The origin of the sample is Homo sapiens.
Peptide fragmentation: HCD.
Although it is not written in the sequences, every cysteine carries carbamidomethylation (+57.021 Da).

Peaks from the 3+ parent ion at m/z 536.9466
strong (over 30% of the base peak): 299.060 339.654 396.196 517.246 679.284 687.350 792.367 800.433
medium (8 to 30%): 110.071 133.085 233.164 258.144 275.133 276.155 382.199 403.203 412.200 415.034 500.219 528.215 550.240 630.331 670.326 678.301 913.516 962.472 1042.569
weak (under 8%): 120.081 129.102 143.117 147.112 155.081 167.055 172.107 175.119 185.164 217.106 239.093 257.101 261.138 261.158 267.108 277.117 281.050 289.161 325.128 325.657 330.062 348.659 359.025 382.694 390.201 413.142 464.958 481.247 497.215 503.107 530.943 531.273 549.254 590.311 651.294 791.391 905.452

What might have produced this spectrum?
QAMVHELLGINNNR
Match confidence: 0.99

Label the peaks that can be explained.
imm(H) at 110.071; a2 at 172.107; y1 at 175.119; internal HE at 267.108; b5-18^2 at 275.133; y2 at 289.161; b6-18^2 at 339.654; b6^2 at 348.659; b7-18^2 at 396.196; y3 at 403.203; b4-18 at 412.200; b9-18^2 at 481.247; internal MVHE at 497.215; y4-17 at 500.219; y4 at 517.246; precursor-18^3 at 530.943; precursor-17^3 at 531.273; b5-18 at 549.254; b5-17 at 550.240; y10^2 at 590.311; y5 at 630.331; y6-17 at 670.326; b6-18 at 678.301; b6-17 at 679.284; y6 at 687.350; b7-18 at 791.391; b7-17 at 792.367; y7 at 800.433; b8-17 at 905.452; y8 at 913.516; b9-17 at 962.472; y9 at 1042.569

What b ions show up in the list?
b6.